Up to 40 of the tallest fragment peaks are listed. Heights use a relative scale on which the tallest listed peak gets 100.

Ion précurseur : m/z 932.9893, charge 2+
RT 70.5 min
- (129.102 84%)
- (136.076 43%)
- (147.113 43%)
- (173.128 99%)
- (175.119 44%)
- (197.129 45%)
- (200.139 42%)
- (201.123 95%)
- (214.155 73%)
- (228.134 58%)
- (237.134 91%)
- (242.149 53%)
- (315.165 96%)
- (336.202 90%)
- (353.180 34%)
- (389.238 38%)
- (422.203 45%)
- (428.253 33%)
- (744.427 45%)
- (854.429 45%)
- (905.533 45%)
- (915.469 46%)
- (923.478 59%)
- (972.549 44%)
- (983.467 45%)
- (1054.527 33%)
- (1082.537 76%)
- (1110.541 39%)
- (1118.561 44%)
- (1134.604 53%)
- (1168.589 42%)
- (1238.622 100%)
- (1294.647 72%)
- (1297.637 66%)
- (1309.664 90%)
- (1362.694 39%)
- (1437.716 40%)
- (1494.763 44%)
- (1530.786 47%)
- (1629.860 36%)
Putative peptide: SLNLQAGVVESTENIYK (99%)
Monoisotopic mass: 1863.9578 Da
Matched intensity: 42%
Bond coverage: 9 of 16
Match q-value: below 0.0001
Marked peaks:
147.11	y1
854.43	y7
983.47	y8
1082.54	y9
1238.62	y11
1309.66	y12
1437.72	y13
201.12	b2
315.17	b3
428.25	b4
129.10	y1-H2O
173.13	a2
228.13	int. AGV
136.08	Imm-Y

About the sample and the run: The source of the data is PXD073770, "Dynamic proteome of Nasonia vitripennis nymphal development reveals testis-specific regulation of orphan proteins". Sample organism: Nasonia vitripennis. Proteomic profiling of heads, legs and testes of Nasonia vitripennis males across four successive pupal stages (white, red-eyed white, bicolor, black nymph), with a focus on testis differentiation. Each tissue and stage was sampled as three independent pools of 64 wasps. Protease for the digest: trypsin. Recorded on Q Exactive HF.